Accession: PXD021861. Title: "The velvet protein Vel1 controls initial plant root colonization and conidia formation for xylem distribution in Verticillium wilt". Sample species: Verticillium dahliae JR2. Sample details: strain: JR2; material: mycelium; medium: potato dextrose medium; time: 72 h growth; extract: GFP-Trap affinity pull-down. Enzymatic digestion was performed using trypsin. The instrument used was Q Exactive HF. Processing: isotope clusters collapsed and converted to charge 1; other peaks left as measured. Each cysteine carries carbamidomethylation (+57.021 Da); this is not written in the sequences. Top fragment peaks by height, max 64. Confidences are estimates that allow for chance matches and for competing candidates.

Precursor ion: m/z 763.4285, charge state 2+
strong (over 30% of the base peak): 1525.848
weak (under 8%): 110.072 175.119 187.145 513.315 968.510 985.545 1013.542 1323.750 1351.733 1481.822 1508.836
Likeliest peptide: TIAAAHAIIEPGAIR plus a sodium ion in place of a proton (+21.982 Da), site not determined [40%]; another sequence or form [60%]
What each peak is: 110.072 = immonium H; 175.119 = y1; 187.145 = a2; 513.315 = y5; 985.545 = a10; 1013.542 = b10; 1351.733 = b14; 1525.848 = prec